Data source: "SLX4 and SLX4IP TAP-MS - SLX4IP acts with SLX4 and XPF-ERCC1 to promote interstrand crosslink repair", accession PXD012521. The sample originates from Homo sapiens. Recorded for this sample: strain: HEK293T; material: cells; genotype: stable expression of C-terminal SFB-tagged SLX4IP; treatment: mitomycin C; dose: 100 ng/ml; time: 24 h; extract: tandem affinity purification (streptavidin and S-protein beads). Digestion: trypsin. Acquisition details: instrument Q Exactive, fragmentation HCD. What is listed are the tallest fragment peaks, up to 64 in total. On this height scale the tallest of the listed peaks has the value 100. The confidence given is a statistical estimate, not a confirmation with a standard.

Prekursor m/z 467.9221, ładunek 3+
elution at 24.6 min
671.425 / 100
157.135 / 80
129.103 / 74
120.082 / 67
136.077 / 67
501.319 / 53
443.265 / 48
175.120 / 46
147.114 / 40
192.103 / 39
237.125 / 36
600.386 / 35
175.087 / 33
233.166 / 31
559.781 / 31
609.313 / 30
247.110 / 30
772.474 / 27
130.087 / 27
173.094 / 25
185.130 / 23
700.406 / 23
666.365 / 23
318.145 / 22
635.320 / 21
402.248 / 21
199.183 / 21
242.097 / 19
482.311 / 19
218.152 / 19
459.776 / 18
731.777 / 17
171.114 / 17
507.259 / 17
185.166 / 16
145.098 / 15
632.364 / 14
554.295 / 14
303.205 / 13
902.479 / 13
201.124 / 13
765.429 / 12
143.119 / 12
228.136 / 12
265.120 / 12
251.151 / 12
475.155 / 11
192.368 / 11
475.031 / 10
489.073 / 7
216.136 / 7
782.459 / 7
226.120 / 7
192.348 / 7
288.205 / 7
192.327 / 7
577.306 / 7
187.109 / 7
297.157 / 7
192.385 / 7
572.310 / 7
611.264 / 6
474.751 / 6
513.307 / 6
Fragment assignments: 147.114 y1 +K, 218.152 y2 +A, 443.265 y4 +PQ, 572.310 y5 +E, 700.406 y6 +K, 902.479 y7 +W[Oxidation], 559.781 y9^2 +SE, 609.313 y10^2 +V, 185.130 b2 +AL, 129.103 y1-H2O, 130.087 y1-NH3, 201.124 y2-NH3, 554.295 y5-H2O, 507.259 y8-H2O^2, 157.135 a2, 297.157 PQA internal
Call: ALVSEW[Oxidation]KEPQAK, probability 0.90
Calculated mass: 1400.7300 Da
Precursor error: +10.3 ppm
Matched intensity: 31%
Organism: Homo sapiens
Observed mass: 1400.744 Da